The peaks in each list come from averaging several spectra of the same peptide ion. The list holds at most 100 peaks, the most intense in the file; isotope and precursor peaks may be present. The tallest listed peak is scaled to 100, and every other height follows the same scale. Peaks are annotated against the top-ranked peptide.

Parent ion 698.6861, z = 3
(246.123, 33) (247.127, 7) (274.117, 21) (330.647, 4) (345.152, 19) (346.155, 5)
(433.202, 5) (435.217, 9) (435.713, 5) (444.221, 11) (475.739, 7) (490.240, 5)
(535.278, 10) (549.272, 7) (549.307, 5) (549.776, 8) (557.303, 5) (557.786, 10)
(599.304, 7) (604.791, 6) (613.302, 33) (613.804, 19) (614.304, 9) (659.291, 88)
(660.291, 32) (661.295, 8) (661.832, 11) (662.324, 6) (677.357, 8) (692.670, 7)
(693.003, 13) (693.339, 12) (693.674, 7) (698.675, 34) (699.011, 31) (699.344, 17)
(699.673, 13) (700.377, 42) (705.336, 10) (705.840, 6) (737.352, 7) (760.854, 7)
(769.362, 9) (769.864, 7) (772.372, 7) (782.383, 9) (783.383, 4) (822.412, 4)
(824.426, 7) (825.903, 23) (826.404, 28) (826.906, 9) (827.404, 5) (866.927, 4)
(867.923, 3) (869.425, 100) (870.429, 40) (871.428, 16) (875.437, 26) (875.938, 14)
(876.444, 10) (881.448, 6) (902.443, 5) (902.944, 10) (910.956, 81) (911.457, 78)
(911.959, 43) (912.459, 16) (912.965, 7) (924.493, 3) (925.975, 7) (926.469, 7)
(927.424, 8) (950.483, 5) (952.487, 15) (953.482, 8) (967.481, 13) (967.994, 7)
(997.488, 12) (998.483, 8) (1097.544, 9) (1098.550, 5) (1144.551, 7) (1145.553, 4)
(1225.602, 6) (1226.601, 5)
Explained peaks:
ion	m/z
a2	246.123
a2+i	247.127
b2	274.117
b3	345.152
b3+i	346.155
y3	433.202
y7^2	435.217
y7^2+i	435.713
b4	444.221
b8^2	475.739
y8-18^2	490.240
b9^2	549.272
b9^2+i	549.776
b5	557.303
b10-17^2	604.791
b10^2	613.302
b10^2+i	613.804
b10^2+2i	614.304
y5	659.291
y5+i	660.291
y5+2i	661.295
b11^2	661.832
b11^2+i	662.324
precursor-18^3	692.670
precursor-17^3	693.003
precursor-17^3+i	693.339
precursor-17^3+2i	693.674
precursor^3	698.675
precursor^3+i	699.011
precursor^3+2i	699.344
precursor^3+3i	699.673
y11^2	705.336
y11^2+i	705.840
y12-17^2	760.854
y12^2	769.362
y12^2+i	769.864
y6	772.372
b7	822.412
y13^2	825.903
y13^2+i	826.404
y13^2+2i	826.906
y13^2+3i	827.404
y14-17^2	866.927
y7	869.425
y7+i	870.429
y7+2i	871.428
y14^2	875.437
y14^2+i	875.938
y14^2+2i	876.444
y15-17^2	902.443
y15^2	910.956
y15^2+i	911.457
y15^2+2i	911.959
y15^2+3i	912.459
b8	950.483
y16^2	967.481
y16^2+i	967.994
y8	997.488
y8+i	998.483
b9	1097.544
b9+i	1098.550
y9	1144.551
y9+i	1145.553
b10	1225.602
b10+i	1226.601
Putative IDs:
* C(cam)IAVLQHQFQPLPEERE | 99%
Order not shown by the fragments: P13-E14, E15-E17

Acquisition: Sample: Zea mays. Tandem mass spectra were obtained by CID.